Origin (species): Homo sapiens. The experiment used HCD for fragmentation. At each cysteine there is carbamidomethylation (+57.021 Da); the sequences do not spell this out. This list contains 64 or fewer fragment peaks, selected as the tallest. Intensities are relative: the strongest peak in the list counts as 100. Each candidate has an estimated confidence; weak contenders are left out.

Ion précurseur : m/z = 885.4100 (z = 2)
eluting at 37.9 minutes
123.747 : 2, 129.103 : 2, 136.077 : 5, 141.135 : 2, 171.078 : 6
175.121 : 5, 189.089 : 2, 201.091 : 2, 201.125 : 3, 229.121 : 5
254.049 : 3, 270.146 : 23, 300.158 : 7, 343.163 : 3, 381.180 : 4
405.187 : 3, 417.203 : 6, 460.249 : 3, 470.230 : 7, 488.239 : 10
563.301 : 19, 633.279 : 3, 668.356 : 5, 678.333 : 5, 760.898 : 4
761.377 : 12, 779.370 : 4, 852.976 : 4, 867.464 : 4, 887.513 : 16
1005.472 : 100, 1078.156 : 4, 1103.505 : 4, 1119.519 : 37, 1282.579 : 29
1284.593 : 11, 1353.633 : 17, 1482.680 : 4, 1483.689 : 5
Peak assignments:
y8 1005.47
y9 1119.52
y10 1282.58
b3-18 270.15
y4 563.30
y11 1353.63
y6-18 761.38
b5 488.24
internal VEA 300.16
b5-18 470.23
b4 417.20
b2-18 171.08
y5 678.33
y12 isotope 1483.69
imm. Y 136.08
y1 175.12
internal VE 229.12
y6 779.37
y12 1482.68
y10-17(2+) 633.28
internal TV 201.13
b2 189.09
internal EA 201.09
Match: STVEAYNPETDTWTR
Certainty: 0.99
Modifications: none; Formula: C76H112N20O29; Explained intensity: 81%; Bonds covered: 10 of 14; Protein match: Kelch-like protein 18 (KLHL18, O94889); Order taken from the database: S1-T2, P8-E9, T12-T14